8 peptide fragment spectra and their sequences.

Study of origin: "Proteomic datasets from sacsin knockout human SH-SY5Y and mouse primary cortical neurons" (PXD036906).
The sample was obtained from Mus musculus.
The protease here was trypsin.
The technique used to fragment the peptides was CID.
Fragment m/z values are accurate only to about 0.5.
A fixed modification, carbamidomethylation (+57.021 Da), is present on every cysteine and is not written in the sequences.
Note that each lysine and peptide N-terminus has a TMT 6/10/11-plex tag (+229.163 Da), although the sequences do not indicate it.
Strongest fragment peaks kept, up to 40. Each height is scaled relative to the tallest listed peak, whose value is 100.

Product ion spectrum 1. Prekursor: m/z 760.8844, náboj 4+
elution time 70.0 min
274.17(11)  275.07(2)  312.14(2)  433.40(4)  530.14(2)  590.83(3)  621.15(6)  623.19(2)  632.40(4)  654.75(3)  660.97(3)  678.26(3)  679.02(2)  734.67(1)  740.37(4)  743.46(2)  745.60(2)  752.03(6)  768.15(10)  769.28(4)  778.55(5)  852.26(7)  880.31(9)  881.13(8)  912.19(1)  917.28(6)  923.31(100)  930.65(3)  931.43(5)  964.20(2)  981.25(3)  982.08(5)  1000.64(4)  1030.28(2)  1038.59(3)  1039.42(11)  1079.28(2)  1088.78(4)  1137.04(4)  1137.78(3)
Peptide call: GSSCFPVDTTGFSLHSAIYAARPDVR (secure, 99%)
Molecular formula: C131[13C]4H207N36[15N]O41S | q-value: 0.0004 | Residues the ladder does not order: G1-C4, G11-F12, S13-L14, H15-D24, V25-R26
Fragment ions: 274.17 -> y2 +VR, 678.26 -> y12^2, 778.55 -> y14^2 +SL, 880.31 -> y16^2 +GF, 654.75 -> y18^3 +TT, 1039.42 -> y19^2 +D, 1088.78 -> y20^2 +V, 1137.04 -> y21^2 +P, 621.15 -> b4, 768.15 -> b5 +F, 964.20 -> b7 +PV, 923.31 -> b24^3, 769.28 -> b5+i

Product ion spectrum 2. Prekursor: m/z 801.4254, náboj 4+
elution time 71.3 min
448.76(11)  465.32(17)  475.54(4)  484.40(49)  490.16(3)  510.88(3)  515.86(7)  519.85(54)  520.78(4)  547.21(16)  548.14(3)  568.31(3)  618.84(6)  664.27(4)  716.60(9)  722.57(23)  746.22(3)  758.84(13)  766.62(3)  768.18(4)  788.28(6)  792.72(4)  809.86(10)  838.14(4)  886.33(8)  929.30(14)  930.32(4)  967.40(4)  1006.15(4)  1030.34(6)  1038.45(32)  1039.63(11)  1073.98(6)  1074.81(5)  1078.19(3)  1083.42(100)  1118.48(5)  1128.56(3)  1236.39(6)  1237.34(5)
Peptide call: TPPDQQAAPGPQVEETPTVTPWVGNK (probable, 90%)
Molecular formula: C137[13C]8H226N34[15N]2O45 | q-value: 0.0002 | Residues the ladder does not order: T1-Q5, P9-G10, P11-V13, E14-T16, P17-V19, P21-V23, N25-K26
Fragment ions: 490.16 -> y2 +NK, 547.21 -> y3 +G, 929.30 -> y6 +PWV, 465.32 -> y6^2, 1030.34 -> y7 +T, 515.86 -> y7^2, 664.27 -> y10^2 +PTV, 1006.15 -> y16^2, 1083.42 -> y18^2 +PG, 768.18 -> b5, 448.76 -> b6^2 +Q, 967.40 -> b7 +A, 484.40 -> b7^2, 1038.45 -> b8 +A, 519.85 -> b8^2, 758.84 -> b13^2, 1128.56 -> b20-H2O^2, 548.14 -> y3+i, 930.32 -> y6+i, 1039.63 -> b8+i

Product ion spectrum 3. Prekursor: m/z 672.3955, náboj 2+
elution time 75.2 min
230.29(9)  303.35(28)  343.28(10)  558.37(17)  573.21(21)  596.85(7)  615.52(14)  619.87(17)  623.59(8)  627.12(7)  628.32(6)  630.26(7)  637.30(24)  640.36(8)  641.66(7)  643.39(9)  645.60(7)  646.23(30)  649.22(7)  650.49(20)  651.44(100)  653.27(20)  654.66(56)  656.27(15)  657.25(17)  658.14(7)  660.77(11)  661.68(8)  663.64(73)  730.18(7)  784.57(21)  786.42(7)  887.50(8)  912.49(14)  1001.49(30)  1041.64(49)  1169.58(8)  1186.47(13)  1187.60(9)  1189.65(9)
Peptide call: INTILQEQR (secure, 99%)
Molecular formula: C55[13C]4H103N16[15N]O18 | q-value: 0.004 | Residues the ladder does not order: none
Fragment ions: 303.35 -> y2 +QR, 786.42 -> y6, 887.50 -> y7 +T, 1001.49 -> y8 +N, 343.28 -> b1 +I, 558.37 -> b3 +NT, 784.57 -> b5 +IL, 912.49 -> b6 +Q, 1041.64 -> b7 +E, 1169.58 -> b8 +Q, 656.27 -> y5-NH3, 663.64 -> parent-H2O^2

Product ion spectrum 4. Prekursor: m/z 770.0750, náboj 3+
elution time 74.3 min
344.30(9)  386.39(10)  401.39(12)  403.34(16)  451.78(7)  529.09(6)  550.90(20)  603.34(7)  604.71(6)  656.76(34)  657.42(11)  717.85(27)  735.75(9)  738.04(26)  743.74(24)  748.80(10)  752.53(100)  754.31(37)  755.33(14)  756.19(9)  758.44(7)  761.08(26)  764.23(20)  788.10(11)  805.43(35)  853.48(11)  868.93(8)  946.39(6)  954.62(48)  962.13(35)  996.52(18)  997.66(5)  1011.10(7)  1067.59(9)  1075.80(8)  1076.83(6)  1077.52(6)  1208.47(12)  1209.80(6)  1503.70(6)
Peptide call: RPPPQPPTPDYTESDILR (secure, 99%)
Molecular formula: C100[13C]4H163N26[15N]O32 | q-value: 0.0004 | Residues the ladder does not order: P2-Q5, P7-T8, P9-D10, Y11-E13, S14-D15
Fragment ions: 401.39 -> y3 +ILR, 603.34 -> y5 +SD, 996.52 -> y8 +YTE, 1208.47 -> y10 +PD, 604.71 -> y10^2, 1503.70 -> y13 +PPT, 752.53 -> y13^2, 962.13 -> y17^2, 386.39 -> b1 +R, 805.43 -> b5, 403.34 -> b5^2, 451.78 -> b6^2 +P, 550.90 -> b8^2 +PT, 656.76 -> b10^2 +PD, 853.48 -> b13^2 +YTE, 954.62 -> b15^2 +SD, 1011.10 -> b16^2 +I, 1067.59 -> b17^2 +L, 743.74 -> y13-H2O^2 or y13-NH3^2, 764.23 -> parent-H2O^3, 997.66 -> y8+i

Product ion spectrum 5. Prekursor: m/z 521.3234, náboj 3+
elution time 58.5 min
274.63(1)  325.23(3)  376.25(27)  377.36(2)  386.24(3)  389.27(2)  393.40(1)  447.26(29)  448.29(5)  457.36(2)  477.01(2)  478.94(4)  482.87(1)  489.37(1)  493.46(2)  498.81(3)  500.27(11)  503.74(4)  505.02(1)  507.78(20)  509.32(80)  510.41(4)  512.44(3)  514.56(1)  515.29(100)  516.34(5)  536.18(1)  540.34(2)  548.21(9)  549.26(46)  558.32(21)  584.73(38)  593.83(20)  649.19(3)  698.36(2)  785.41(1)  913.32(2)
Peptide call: IIELSQTTAK (secure, 99%)
Molecular formula: C64[13C]8H126N14[15N]2O21 | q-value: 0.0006 | Residues the ladder does not order: I1-S5
Fragment ions: 376.25 -> y1 +K, 447.26 -> y2 +A, 548.21 -> y3 +T, 649.19 -> y4 +T, 325.23 -> y4^2, 785.41 -> b5, 457.36 -> b6^2 +Q, 507.78 -> b7^2 +T, 558.32 -> b8^2 +T, 593.83 -> b9^2 +A, 498.81 -> b7-H2O^2, 549.26 -> b8-H2O^2, 584.73 -> b9-H2O^2, 515.29 -> parent-H2O^3, 377.36 -> y1+i

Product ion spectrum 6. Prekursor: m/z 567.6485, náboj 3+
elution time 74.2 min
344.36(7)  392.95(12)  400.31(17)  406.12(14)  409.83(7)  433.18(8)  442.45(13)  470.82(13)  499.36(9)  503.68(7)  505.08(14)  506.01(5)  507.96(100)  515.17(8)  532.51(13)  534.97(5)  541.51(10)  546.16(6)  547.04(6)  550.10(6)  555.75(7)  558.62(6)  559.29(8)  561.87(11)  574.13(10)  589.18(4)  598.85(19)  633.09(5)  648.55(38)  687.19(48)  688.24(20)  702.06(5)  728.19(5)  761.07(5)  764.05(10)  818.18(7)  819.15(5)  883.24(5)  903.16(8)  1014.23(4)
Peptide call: SSGLLPVGQQVCAR (secure, 99%)
Molecular formula: C69[13C]4H126N21[15N]O22S | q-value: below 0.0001 | Residues the ladder does not order: S1-L4, P6-V7
Fragment ions: 406.12 -> y3 +CAR, 505.08 -> y4 +V, 633.09 -> y5 +Q, 761.07 -> y6 +Q, 818.18 -> y7 +G, 409.83 -> y7^2, 1014.23 -> y9 +PV, 507.96 -> y9^2, 574.13 -> b4, 687.19 -> b5 +L, 883.24 -> b7 +PV, 442.45 -> b7^2, 470.82 -> b8^2 +G, 598.85 -> b10^2 +QQ, 648.55 -> b11^2 +V, 728.19 -> b12^2 +C, 764.05 -> b13^2 +A, 546.16 -> a4, 433.18 -> a3 or b7-H2O^2, 561.87 -> parent-H2O^3, 506.01 -> y4+i, 688.24 -> b5+i, 819.15 -> y7+i

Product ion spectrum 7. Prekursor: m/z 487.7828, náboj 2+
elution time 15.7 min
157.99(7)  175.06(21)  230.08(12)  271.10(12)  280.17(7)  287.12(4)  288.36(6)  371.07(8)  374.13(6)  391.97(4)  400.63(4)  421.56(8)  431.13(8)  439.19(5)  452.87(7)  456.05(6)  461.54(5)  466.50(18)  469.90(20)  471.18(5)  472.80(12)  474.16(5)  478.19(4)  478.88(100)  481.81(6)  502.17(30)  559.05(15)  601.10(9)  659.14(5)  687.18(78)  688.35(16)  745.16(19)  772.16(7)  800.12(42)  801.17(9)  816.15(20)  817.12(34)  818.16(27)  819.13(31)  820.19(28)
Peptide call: GSGAGQLR (secure, 99%)
Molecular formula: C37[13C]4H72N13[15N]O13 | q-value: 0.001 | Residues the ladder does not order: none
Fragment ions: 175.06 -> y1 +R, 601.10 -> y6, 287.12 -> b1 +G, 374.13 -> b2 +S, 431.13 -> b3 +G, 502.17 -> b4 +A, 559.05 -> b5 +G, 687.18 -> b6 +Q, 800.12 -> b7 +L, 157.99 -> y1-NH3, 271.10 -> y2-NH3, 456.05 -> y4-NH3, 474.16 -> a4, 659.14 -> a6, 478.88 -> parent-H2O^2, 801.17 -> b7+i

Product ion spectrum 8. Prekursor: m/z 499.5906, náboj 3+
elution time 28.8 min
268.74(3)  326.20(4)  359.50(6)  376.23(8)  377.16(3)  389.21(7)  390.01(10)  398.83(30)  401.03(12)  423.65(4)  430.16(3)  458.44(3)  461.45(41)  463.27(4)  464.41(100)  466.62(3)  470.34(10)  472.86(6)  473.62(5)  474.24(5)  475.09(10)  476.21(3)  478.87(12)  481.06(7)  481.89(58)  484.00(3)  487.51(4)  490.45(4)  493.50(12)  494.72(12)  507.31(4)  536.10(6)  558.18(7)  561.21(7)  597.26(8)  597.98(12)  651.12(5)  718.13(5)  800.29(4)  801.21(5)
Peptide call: SLGACQDCK (secure, 99%)
Molecular formula: C55[13C]8H107N15[15N]2O20S2 | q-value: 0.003 | Residues the ladder does not order: S1-L2, G3-A4
Fragment ions: 376.23 -> y1 +K, 536.10 -> y2 +C, 651.12 -> y3 +D, 390.01 -> y4^2 +Q, 470.34 -> y5^2 +C, 430.16 -> b2 +SL, 558.18 -> b4 +GA, 718.13 -> b5 +C, 359.50 -> b5^2, 423.65 -> b6^2 +Q, 481.06 -> b7^2 +D, 561.21 -> b8^2 +C, 493.50 -> parent-H2O^3